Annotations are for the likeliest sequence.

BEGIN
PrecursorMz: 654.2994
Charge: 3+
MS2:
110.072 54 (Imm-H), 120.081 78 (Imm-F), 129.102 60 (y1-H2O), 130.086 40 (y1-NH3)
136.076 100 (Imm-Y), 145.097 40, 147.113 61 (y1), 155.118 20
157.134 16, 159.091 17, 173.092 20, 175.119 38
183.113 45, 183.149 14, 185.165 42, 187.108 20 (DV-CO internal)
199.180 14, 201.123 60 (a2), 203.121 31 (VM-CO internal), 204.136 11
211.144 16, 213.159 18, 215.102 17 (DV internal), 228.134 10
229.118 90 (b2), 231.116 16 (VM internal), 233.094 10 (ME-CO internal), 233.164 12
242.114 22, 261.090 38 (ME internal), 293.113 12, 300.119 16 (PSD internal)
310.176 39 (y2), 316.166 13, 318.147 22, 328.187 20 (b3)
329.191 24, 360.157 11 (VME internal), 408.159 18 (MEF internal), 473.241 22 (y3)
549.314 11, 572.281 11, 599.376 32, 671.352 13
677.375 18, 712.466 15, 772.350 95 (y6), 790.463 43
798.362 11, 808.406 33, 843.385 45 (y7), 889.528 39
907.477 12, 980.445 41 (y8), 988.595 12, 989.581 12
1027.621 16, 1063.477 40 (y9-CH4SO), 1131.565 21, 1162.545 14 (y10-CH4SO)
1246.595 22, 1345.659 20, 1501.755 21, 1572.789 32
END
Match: LDVMEFVM(+15.99)HAPSDYYK
Conf.: 65%
Competing matches: LDVM(+15.99)EFVMHAPSDYYK, 30%
The doubt is over which residue is modified.
Source protein: GATA zinc finger domain-containing protein 1 (LOC126911372, A0A2H1V667)
Position in protein: 209-224
Protein's organism: Spodoptera frugiperda
Precursor neutral mass: 1959.876 Da

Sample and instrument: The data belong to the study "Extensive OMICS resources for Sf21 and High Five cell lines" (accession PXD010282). Organisms in this study: Spodoptera frugiperda and Trichoplusia ni. Enzymatic digestion was performed using trypsin. Multiply charged fragments may be listed at their singly charged m/z, since the data were charge-deconvoluted.